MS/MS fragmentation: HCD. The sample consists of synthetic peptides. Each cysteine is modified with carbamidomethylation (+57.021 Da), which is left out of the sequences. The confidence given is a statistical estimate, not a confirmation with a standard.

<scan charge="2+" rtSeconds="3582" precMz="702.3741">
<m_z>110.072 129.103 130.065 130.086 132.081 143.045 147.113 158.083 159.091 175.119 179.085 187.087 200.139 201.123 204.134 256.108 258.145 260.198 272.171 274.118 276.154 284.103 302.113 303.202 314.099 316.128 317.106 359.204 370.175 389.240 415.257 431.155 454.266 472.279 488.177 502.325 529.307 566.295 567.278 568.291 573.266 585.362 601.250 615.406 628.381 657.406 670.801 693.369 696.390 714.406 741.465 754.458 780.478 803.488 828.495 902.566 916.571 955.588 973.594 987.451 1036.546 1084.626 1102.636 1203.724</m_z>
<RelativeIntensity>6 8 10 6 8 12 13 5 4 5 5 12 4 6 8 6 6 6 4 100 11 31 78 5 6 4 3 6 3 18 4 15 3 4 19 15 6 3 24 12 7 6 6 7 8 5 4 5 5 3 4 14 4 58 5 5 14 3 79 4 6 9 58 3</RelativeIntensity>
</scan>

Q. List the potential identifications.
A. DWEGLTSLLLEK
Reliability: almost certain
Other contenders: n/a

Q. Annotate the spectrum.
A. a(2) = 274.118; y(9) = 973.594; b(2) = 302.113; y(10) = 1102.636; y(7) = 803.488; b(2)-H2O = 284.103; b(4) = 488.177; y(3) = 389.240; y(4) = 502.325; b(3) = 431.155; y(8) = 916.571; y(1) = 147.113; y(2) = 276.154; y(10)-H2O = 1084.626; y(1)-H2O = 129.103; y(5) = 615.406; y(1)-NH3 = 130.086; y(2)-H2O = 258.145; int. SL = 201.123; precursor-H2O++ = 693.369; imm(W) = 159.091; int. WE = 316.128; int. LTSL = 415.257; y(9)-H2O = 955.588

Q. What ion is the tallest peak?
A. m/z 274.118: a(2), the first 2 residues (DW), charge 1+, minus CO.

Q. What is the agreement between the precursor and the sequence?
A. From the calculated m/z, 702.3745, an error of -0.5 ppm follows.

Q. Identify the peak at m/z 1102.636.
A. The peak at m/z 1102.636 comes from y(10), that is, the last 10 residues (EGLTSLLLEK), charge 1+.

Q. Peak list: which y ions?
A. y1, y2, y3, y4, y5, y7, y8, y9 and y10.